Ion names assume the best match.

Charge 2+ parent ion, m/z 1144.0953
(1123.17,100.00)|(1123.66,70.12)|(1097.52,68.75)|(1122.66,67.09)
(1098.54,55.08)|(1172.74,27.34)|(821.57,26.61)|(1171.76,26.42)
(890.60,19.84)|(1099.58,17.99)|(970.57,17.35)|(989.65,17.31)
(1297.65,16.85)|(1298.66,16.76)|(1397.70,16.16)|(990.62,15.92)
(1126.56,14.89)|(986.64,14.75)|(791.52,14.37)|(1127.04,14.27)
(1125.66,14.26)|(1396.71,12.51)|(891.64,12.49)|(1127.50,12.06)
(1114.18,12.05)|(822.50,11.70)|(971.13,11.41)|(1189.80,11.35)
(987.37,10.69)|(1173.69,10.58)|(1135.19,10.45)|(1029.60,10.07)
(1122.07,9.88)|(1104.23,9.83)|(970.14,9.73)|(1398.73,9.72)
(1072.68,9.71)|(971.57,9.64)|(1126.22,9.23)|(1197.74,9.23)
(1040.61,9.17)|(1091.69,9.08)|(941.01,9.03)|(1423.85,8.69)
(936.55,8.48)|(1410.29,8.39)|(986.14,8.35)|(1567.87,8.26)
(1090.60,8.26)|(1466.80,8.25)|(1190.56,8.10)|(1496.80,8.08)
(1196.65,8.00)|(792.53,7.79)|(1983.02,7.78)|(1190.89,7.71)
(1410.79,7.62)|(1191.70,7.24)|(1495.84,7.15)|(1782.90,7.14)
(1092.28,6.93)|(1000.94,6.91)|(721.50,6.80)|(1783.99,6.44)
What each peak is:
- 1098.54: y(9)
- 1197.74: y(10) +V
- 1298.66: y(11) +T
- 1397.70: y(12) +V
- 1496.80: y(13) +V
- 1567.87: y(14) +A
- 1782.90: y(16) +TN
- 791.52: b(5)
- 890.60: b(6) +V
- 989.65: b(7) +V
- 1090.60: b(8) +T
- 1189.80: b(9) +V
- 1072.68: b(8)-H2O
- 1171.76: b(9)-H2O
- 1172.74: b(9)-NH3
- 1135.19: precursor-H2O²⁺
- 792.53: b(5) isotope
- 891.64: b(6) isotope
- 1099.58: y(9) isotope
- 1173.69: b(9)-NH3 isotope
- 1398.73: y(12) isotope
- 1783.99: y(16) isotope
Possible sequences:
  [+304.2054]-TVTNAVVTVPAYFNDSQ[+0.9840]R - uncertain
  [+304.2054]-TVTNAVVTVPAYFN[+0.9840]DSQR - uncertain
  [+304.2054]-TVTNAVVTVPAYFNDSQR as its M+1 isotope - outside chance
Protein match: Heat shock cognate 71 kDa protein (Hspa8, P63017)
Species: Mus musculus
Measured neutral mass: 2286.176 Da

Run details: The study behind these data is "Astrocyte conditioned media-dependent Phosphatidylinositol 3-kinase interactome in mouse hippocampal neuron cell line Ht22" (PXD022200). Origin (species): Mus musculus. Sample conditions: strain: Ht22; material: cells; extract: PI3K p85 immunoprecipitate; mixed channels: astrocyte conditioned media x3, cell-free media x3, blocking-peptide negative control. The peptides result from digestion with trypsin. Instrument = Orbitrap Fusion; fragmentation = CID. Fragment m/z values are accurate only to about 0.5.